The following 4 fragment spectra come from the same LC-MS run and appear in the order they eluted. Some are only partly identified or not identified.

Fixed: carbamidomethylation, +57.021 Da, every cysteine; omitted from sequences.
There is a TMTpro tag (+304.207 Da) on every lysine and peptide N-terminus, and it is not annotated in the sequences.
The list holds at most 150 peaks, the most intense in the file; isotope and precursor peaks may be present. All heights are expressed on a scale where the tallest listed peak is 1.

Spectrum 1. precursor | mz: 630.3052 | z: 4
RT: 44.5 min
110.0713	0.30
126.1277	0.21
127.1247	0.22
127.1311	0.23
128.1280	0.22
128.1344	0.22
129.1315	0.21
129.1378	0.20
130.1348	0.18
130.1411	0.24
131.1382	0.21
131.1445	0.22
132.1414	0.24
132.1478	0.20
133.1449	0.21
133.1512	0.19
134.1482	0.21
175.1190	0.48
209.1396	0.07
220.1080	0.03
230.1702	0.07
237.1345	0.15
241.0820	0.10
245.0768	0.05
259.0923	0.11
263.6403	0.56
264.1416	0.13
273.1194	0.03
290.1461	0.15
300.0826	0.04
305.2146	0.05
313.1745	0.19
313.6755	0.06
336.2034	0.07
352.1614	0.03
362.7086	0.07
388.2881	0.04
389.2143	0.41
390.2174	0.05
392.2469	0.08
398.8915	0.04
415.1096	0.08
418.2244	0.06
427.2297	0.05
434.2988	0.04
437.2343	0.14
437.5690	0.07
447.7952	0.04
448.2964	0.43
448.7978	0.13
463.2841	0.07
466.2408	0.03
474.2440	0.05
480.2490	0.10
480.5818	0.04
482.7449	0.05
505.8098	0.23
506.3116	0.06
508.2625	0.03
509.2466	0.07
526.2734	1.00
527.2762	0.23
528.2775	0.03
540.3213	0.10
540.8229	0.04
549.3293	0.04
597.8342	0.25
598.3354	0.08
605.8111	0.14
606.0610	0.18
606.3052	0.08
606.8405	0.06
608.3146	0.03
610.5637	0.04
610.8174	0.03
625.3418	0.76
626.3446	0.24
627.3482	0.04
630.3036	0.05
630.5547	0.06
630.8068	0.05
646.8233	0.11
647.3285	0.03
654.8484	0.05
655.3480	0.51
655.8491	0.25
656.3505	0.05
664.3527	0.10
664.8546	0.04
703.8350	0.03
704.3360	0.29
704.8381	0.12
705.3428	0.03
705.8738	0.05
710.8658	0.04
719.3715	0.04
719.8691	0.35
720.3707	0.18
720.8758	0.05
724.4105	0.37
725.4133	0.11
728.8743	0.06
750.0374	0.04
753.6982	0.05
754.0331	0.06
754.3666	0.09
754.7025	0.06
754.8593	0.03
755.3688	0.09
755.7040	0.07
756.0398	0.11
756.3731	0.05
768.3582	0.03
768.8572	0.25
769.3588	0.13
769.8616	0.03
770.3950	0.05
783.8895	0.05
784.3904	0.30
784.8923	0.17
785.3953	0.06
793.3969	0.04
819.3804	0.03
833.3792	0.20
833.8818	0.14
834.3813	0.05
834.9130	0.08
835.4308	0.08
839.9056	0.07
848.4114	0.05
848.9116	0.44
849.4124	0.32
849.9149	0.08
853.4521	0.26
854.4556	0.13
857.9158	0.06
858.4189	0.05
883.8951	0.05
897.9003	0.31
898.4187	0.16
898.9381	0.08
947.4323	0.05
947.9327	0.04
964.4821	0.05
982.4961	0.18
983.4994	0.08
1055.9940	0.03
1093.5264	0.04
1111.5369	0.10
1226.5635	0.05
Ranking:
- SAKDS[Phospho]DDEEEVVHVDR 99%
Mods: phosphorylation on S5; Calculated monoisotopic mass: 2517.1881 Da; Protein: Syntaxin-1B (Stx1b, P61264); Location: 10-25; Neutral mass: 2517.192 Da; Stretches of unproven order: S5-D6
Assigned peaks:
- 526.2734: y4
- 625.3418: y5
- 263.6403: y4 2+
- 655.3480: b7-H3PO4 2+
- 175.1190: y1
- 848.9116: b10-H3PO4 2+
- 448.2964: b3 2+
- 389.2143: y3
- 724.4105: y6
- 719.8691: b8-H3PO4 2+
- 849.4124: b10-H3PO4 2+ isotope
- 897.9003: b10 2+
- 110.0713: imm. H
- 784.3904: b9-H3PO4 2+
- 704.3360: b7 2+
- 853.4521: y7
- 597.8342: b6-H3PO4 2+
- 768.8572: b8 2+
- 655.8491: b7-H3PO4 2+ isotope
- 130.1411: reporter ion
- 626.3446: y5 isotope
- 132.1414: reporter ion
- 127.1311: reporter ion
- 527.2762: y4 isotope
- 505.8098: b4 2+
- 127.1247: reporter ion
- 128.1344: reporter ion
- 128.1280: reporter ion
- 131.1445: reporter ion
- 131.1382: reporter ion
- 133.1449: reporter ion
- 126.1277: reporter ion
- 129.1315: reporter ion
- 134.1482: reporter ion
- 132.1478: reporter ion
- 129.1378: reporter ion
- 833.3792: b9 2+
- 133.1512: reporter ion
- 313.1745: y5 2+
- 720.3707: b8-H3PO4 2+ isotope
- 606.0610: precursor-H3PO4 4+ isotope
- 130.1348: reporter ion
- 982.4961: y8
- 784.8923: b9-H3PO4 2+ isotope
- 290.1461: y2
- 237.1345: int(VH)
- 605.8111: precursor-H3PO4 4+
- 833.8818: b9 2+ isotope
- 854.4556: y7 isotope
- 448.7978: b3 2+ isotope
- 264.1416: y4 2+ isotope
- 769.3588: b8 2+ isotope
- 704.8381: b7 2+ isotope
- 646.8233: b6 2+
- 725.4133: y6 isotope
- 259.0923: int(EE)
- 540.3213: b5-H3PO4 2+
- 241.0820: int(EE-H2O)
- 1111.5369: y9
- 392.2469: b1
- 849.9149: b10-H3PO4 2+ 2nd isotope
- 598.3354: b6-H3PO4 2+ isotope
- 983.4994: y8 isotope
- 209.1396: int(VH-CO)
- 336.2034: int(VVH)
- 362.7086: y6 2+
- 463.2841: b2
- 509.2466: y4-NH3
- 418.2244: y7-H2O 2+
- 630.5547: precursor 4+ isotope
- 313.6755: y5 2+ isotope
- 785.3953: b9-H3PO4 2+ 2nd isotope
- 506.3116: b4 2+ isotope
- 630.3036: precursor 4+
- 390.2174: y3 isotope
- 656.3505: b7-H3PO4 2+ 2nd isotope
- 720.8758: b8-H3PO4 2+ 2nd isotope
- 305.2146: intact tag
- 834.3813: b9 2+ 2nd isotope
- 482.7449: y8-H2O 2+
- 1226.5635: y10
- 947.4323: b11 2+
- 964.4821: y8-H2O
- 630.8068: precursor 4+ 2nd isotope
- 245.0768: int(DE)
- 427.2297: y7 2+
- 947.9327: b11 2+ isotope
- 540.8229: b5-H3PO4 2+ isotope
- 1093.5264: y9-H2O
- 627.3482: y5 2nd isotope
- 769.8616: b8 2+ 2nd isotope
- 352.1614: int(HVD)
- 705.3428: b7 2+ 2nd isotope
- 528.2775: y4 2nd isotope
- 647.3285: b6 2+ isotope
- 508.2625: y4-H2O
- 273.1194: y2-NH3
- 608.3146: y5-NH3

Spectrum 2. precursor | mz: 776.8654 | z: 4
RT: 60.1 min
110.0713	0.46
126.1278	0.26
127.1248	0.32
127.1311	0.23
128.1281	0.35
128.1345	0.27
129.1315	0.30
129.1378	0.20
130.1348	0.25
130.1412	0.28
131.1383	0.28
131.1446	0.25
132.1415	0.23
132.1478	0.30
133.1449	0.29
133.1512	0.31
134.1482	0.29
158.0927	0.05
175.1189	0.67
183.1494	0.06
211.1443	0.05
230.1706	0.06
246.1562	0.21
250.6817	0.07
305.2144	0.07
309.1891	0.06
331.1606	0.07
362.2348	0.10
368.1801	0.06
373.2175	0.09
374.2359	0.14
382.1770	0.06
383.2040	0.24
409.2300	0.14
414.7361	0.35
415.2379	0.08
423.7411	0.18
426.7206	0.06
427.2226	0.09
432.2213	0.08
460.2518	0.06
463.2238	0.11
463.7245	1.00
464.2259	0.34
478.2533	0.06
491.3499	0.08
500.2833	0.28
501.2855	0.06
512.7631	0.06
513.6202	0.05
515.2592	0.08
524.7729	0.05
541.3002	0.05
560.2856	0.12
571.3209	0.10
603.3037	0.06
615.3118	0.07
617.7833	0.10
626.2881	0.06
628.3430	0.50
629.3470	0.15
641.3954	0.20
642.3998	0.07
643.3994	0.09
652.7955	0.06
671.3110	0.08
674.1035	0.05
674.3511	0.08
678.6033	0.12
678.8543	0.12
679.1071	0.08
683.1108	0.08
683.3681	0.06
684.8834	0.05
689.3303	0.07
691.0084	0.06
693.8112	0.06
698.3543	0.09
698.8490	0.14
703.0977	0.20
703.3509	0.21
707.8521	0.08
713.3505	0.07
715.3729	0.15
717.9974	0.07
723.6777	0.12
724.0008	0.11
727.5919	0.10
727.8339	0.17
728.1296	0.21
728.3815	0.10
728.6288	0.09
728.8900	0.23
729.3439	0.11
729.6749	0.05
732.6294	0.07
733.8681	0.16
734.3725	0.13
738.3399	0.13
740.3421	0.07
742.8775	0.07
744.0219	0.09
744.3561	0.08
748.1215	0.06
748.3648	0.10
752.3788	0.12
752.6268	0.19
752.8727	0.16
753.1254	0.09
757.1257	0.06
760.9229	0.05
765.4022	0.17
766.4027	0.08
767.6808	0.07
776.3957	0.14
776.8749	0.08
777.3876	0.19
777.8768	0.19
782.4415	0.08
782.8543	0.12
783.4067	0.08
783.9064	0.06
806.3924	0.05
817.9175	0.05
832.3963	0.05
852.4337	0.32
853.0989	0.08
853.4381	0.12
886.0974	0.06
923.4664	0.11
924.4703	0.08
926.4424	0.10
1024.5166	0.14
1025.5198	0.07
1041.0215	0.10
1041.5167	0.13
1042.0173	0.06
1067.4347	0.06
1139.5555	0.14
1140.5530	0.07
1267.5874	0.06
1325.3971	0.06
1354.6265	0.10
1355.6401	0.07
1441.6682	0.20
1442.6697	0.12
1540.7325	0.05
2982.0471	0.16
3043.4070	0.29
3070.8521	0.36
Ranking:
- S[Phospho]RSQT[Phospho]PLSTAAVSSQDTASHGAPLDR 85%
- SRS[Phospho]QT[Phospho]PLSTAAVSSQDTASHGAPLDR 10%
The doubt is over which residue is modified.
Mods: phosphorylation on S1 and phosphorylation on T5; Calculated monoisotopic mass: 3103.4297 Da; Protein: Regulating synaptic membrane exocytosis protein 1 (Rims1, Q99NE5); Location: 239-264; Neutral mass: 3103.432 Da; Stretches of unproven order: S1-T5, P6-L7, S8-A10, S14-Q15, P23-D25
Assigned peaks, assuming the first:
- 463.7245: b5-H3PO4 2+
- 175.1189: y1
- 628.3430: y6
- 110.0713: imm. H
- 128.1281: reporter ion
- 464.2259: b5-H3PO4 2+ isotope
- 852.4337: y8
- 127.1248: reporter ion
- 133.1512: reporter ion
- 132.1478: reporter ion
- 129.1315: reporter ion
- 134.1482: reporter ion
- 133.1449: reporter ion
- 130.1412: reporter ion
- 500.2833: y4
- 131.1383: reporter ion
- 128.1345: reporter ion
- 126.1278: reporter ion
- 130.1348: reporter ion
- 131.1446: reporter ion
- 383.2040: y7 2+
- 127.1311: reporter ion
- 132.1415: reporter ion
- 1441.6682: y14
- 129.1378: reporter ion
- 752.6268: precursor-H3PO4 4+ isotope
- 765.4022: y7
- 733.8681: b11-H3PO4 2+
- 752.8727: precursor-H3PO4 4+ 2nd isotope
- 629.3470: y6 isotope
- 1024.5166: y10
- 1139.5555: y11
- 734.3725: b11-H3PO4 2+ isotope
- 1041.5167: y21 2+ isotope
- 738.3399: b10-H2O 2+
- 752.3788: precursor-H3PO4 4+
- 853.4381: y8 isotope
- 1442.6697: y14 isotope
- 782.8543: b11 2+
- 923.4664: y9
- 1354.6265: y13
- 926.4424: b5-H3PO4
- 1041.0215: y21 2+
- 571.3209: y5
- 617.7833: b7 2+
- 373.2175: b4-H3PO4 2+
- 698.3543: b10-H3PO4 2+
- 753.1254: precursor-H3PO4 4+ 3rd isotope
- 924.4703: y9 isotope
- 766.4027: y7 isotope
- 783.4067: b12-H3PO4 2+
- 1140.5530: y11 isotope
- 1025.5198: y10 isotope
- 1355.6401: y13 isotope
- 331.1606: int(STAA)
- 305.2144: intact tag
- 426.7206: y8 2+
- 512.7631: y10 2+
- 501.2855: y4 isotope
- 1042.0173: y21 2+ 2nd isotope
- 783.9064: b12-H3PO4 2+ isotope
- 183.1494: int(PL-CO)
- 309.1891: b3-H3PO4 2+
- 832.3963: b12 2+
- 541.3002: int(PLSTAA)
- 158.0927: y1-NH3
- 211.1443: int(PL)
- 1540.7325: y15
- 806.3924: y16 2+

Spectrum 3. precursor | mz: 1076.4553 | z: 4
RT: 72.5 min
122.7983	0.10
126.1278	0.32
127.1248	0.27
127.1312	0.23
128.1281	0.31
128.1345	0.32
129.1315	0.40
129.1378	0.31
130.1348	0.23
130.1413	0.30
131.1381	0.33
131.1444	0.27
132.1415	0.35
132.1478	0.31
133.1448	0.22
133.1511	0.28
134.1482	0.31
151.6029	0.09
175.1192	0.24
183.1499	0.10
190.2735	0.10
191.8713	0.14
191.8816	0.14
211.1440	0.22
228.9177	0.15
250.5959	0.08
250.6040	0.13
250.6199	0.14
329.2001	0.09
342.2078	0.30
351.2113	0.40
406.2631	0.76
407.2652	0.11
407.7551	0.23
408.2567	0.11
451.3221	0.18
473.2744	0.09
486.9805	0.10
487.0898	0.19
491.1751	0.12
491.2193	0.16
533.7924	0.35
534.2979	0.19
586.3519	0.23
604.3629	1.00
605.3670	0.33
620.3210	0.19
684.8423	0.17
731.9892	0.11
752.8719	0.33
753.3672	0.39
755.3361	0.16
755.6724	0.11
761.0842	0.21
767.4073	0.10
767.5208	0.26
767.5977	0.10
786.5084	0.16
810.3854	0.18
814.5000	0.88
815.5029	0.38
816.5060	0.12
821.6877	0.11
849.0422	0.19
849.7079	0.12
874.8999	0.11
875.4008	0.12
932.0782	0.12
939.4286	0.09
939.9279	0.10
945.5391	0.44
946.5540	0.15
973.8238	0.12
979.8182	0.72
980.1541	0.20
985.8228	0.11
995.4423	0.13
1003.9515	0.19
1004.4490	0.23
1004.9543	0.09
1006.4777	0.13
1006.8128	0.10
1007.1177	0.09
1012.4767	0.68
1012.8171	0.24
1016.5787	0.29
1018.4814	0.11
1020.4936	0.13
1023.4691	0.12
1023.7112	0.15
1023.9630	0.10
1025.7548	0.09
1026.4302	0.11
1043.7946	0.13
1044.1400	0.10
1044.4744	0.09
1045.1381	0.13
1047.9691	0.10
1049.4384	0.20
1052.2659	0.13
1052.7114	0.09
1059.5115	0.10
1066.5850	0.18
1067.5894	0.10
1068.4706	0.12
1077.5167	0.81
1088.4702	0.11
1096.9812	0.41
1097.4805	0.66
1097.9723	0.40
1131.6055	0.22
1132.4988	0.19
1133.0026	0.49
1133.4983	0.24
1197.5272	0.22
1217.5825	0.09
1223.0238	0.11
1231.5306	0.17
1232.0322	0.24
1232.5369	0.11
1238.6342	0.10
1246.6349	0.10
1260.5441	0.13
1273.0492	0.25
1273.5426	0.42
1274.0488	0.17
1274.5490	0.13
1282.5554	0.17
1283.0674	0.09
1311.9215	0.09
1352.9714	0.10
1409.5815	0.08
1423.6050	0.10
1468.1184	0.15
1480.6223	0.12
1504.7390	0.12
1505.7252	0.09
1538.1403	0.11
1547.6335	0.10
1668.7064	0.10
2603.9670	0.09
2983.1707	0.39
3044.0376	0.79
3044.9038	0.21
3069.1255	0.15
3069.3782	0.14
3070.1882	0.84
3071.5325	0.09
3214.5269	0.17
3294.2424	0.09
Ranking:
- TPTPLMANDS[Phospho]TETS[Phospho]EAGEEEEDHEGDSENKER 45%
- TPTPLMANDSTET[Phospho]S[Phospho]EAGEEEEDHEGDSENKER 20%
- TPTPLMANDST[Phospho]ETS[Phospho]EAGEEEEDHEGDSENKER 20%
- TPTPLMANDS[Phospho]T[Phospho]ETSEAGEEEEDHEGDSENKER 5%
The doubt is over which residue is modified.
Neutral mass: 4301.792 Da
Assigned peaks, assuming the first:
- 604.3629: b3
- 814.5000: b5
- 406.2631: b1
- 1097.4805: y16 2+ isotope
- 1133.0026: y17 2+ isotope
- 945.5391: b6
- 1096.9812: y16 2+
- 129.1315: reporter ion
- 753.3672: y10 2+ isotope
- 815.5029: b5 isotope
- 132.1415: reporter ion
- 533.7924: y6 2+
- 131.1381: reporter ion
- 752.8719: y10 2+
- 605.3670: b3 isotope
- 128.1345: reporter ion
- 126.1278: reporter ion
- 132.1478: reporter ion
- 128.1281: reporter ion
- 129.1378: reporter ion
- 134.1482: reporter ion
- 130.1413: reporter ion
- 1016.5787: b7
- 133.1511: reporter ion
- 131.1444: reporter ion
- 127.1248: reporter ion
- 175.1192: y1
- 1133.4983: y17 2+ 2nd isotope
- 1232.0322: y19-H3PO4 2+ isotope
- 586.3519: b3-H2O
- 127.1312: reporter ion
- 130.1348: reporter ion
- 1004.4490: y14 2+ isotope
- 133.1448: reporter ion
- 1132.4988: y17 2+
- 1003.9515: y14 2+
- 534.2979: y6 2+ isotope
- 810.3854: y11 2+
- 1066.5850: y6
- 1231.5306: y19-H3PO4 2+
- 755.3361: y17 3+
- 786.5084: a5
- 995.4423: y14-NH3 2+
- 1504.7390: y10
- 875.4008: y12 2+ isotope
- 1068.4706: y15 2+
- 816.5060: b5 2nd isotope
- 755.6724: y17 3+ isotope
- 874.8999: y12 2+
- 1088.4702: y16-NH3 2+
- 1232.5369: y19-H3PO4 2+ 2nd isotope
- 407.2652: b1 isotope
- 939.9279: y13 2+ isotope
- 1238.6342: y8
- 1067.5894: y6 isotope
- 1004.9543: y14 2+ 2nd isotope
- 939.4286: y13 2+

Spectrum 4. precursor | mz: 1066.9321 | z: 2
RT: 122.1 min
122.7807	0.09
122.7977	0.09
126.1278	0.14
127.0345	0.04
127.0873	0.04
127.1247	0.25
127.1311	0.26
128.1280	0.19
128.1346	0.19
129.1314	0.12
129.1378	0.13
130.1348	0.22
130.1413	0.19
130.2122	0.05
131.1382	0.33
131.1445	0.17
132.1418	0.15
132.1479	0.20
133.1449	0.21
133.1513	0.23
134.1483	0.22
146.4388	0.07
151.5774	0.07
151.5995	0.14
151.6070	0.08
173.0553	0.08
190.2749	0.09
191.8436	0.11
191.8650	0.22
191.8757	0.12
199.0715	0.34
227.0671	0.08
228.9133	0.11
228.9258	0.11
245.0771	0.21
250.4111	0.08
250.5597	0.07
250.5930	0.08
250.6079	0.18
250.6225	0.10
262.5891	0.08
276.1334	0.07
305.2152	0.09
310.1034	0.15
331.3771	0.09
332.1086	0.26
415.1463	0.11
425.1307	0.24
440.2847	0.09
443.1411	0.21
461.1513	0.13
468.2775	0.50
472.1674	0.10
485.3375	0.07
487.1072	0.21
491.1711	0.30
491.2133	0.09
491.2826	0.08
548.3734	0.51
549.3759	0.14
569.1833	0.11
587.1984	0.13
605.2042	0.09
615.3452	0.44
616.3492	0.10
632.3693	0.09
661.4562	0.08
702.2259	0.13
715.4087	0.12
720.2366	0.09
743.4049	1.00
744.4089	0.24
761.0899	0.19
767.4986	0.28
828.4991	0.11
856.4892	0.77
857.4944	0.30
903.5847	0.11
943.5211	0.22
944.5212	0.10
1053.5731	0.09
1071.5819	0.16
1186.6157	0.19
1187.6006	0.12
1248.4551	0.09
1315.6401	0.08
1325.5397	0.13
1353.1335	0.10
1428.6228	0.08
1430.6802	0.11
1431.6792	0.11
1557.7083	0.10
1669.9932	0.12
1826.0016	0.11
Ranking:
- YFQISQDEDGSES[Phospho]ED 85%
- YFQISQDEDGS[Phospho]ESED 15%
The doubt is over which residue is modified.
Mods: phosphorylation on S13; Calculated monoisotopic mass: 2131.8432 Da; Protein: Ribosomal protein eL22-like 1 (Rpl22l1, Q9D7S7); Location: 108-122; Neutral mass: 2131.850 Da; Stretches of unproven order: G10-D15
Assigned peaks, assuming the first:
- 743.4049: b3
- 856.4892: b4
- 468.2775: b1
- 615.3452: b2
- 131.1382: reporter ion
- 857.4944: b4 isotope
- 332.1086: y3-H3PO4
- 127.1311: reporter ion
- 127.1247: reporter ion
- 744.4089: b3 isotope
- 133.1513: reporter ion
- 130.1348: reporter ion
- 134.1483: reporter ion
- 943.5211: b5
- 245.0771: y2-H2O
- 133.1449: reporter ion
- 132.1479: reporter ion
- 128.1346: reporter ion
- 1186.6157: b7
- 130.1413: reporter ion
- 128.1280: reporter ion
- 131.1445: reporter ion
- 1071.5819: b6
- 132.1418: reporter ion
- 126.1278: reporter ion
- 129.1378: reporter ion
- 461.1513: y4-H3PO4
- 715.4087: a3
- 129.1314: reporter ion
- 1430.6802: b9
- 828.4991: a4
- 1431.6792: b9 isotope
- 944.5212: b5 isotope
- 616.3492: b2 isotope
- 1557.7083: b11-NH3
- 605.2042: y6-H3PO4
- 720.2366: y7-H3PO4
- 305.2152: intact tag
- 440.2847: a1
- 1053.5731: b6-H2O
- 1315.6401: b8
- 173.0553: int(DG)
- 276.1334: int(FQ)

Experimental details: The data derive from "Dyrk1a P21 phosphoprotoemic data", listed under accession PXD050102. Biological source: Mus musculus. Whole brains snap-frozen, trypsin-digested, fractionated by solid-phase extraction; phosphopeptides enriched by site-specific antibody immunoaffinity (protein A beads); LC-MS/MS on Orbitrap Fusion. Sample details: material: whole brain; time: postnatal day 21; extract: phosphopeptide immunoaffinity enrichment. The peptides come from proteins digested with trypsin. Fragment spectra were generated by HCD and measured on Orbitrap Fusion.